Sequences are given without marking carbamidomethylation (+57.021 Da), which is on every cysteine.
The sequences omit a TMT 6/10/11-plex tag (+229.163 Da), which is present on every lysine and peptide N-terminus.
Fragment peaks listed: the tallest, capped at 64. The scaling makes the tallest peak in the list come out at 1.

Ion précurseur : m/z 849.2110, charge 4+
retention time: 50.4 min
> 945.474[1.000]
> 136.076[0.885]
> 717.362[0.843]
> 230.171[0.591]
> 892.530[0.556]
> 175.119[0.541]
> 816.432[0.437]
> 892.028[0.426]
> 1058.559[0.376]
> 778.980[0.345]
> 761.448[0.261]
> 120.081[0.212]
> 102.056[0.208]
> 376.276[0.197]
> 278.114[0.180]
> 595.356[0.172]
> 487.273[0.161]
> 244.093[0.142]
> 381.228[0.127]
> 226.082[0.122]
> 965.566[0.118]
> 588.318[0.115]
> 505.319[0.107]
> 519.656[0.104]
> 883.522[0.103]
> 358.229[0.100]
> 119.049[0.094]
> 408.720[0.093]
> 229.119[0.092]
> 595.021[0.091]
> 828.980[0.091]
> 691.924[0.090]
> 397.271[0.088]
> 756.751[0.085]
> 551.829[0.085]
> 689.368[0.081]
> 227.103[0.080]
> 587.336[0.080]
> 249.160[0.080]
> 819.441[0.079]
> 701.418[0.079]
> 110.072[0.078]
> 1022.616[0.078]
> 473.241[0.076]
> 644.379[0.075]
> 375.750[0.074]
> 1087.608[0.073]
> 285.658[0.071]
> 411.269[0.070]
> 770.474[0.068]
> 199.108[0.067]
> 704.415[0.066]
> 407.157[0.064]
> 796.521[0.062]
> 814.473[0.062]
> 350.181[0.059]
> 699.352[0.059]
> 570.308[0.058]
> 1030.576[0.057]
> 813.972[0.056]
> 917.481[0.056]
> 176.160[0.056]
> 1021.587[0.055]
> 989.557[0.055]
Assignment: QETEVELYNEFPEPIKLDKNDR
Confidence: 99%
Elemental formula: C143[13C]12H244N33[15N]3O48 | Calculated monoisotopic mass: 3392.8072 Da | Intensity explained: 80% | Backbone bonds with an ion: 13 of 21 | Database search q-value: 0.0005 | Taxon: Mus musculus | Neutral mass: 3392.815 Da | Residues the ladder does not order: Y8-E10, P12-E13, P14-K16, L17-D18, K19-D21
Explained peaks: [(175.119, "y(1)"), (761.448, "y(4)"), (381.228, "y(4)++"), (989.557, "y(6)"), (778.980, "y(9)++"), (519.656, "y(9)+++"), (892.028, "y(11)++"), (595.021, "y(11)+++"), (965.566, "y(12)++"), (358.229, "b(1)"), (487.273, "b(2)"), (588.318, "b(3)"), (717.362, "b(4)"), (816.432, "b(5)"), (945.474, "b(6)"), (1058.559, "b(7)"), (770.474, "y(9)-NH3++"), (883.522, "y(11)-NH3++"), (570.308, "b(3)-H2O"), (699.352, "b(4)-H2O"), (689.368, "a(4)"), (917.481, "a(6)"), (199.108, "int(PE-CO)"), (226.082, "int(NE-H2O)"), (227.103, "int(PE)"), (229.119, "int(EV)"), (244.093, "int(NE)"), (278.114, "int(YN)"), (407.157, "int(YNE)"), (587.336, "int(DKN)"), (102.056, "imm(E)"), (120.081, "imm(F)"), (136.076, "imm(Y)"), (230.171, "intact tag"), (595.356, "y(11)+++ M+1"), (892.530, "y(11)++ M+1")]

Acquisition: Sample species: Mus musculus. Sample details: strain: C57BL/6 background; material: tibialis anterior muscle; health: mixed: healthy and Duchenne muscular dystrophy models; time: 16 weeks of age; multiplexed genotypes: wild type, mdx, mdx52 (3 mice each); fraction: IEF fraction 34. The proteins had been digested by trypsin. For these measurements the instrument was Q Exactive and fragmentation was done by HCD.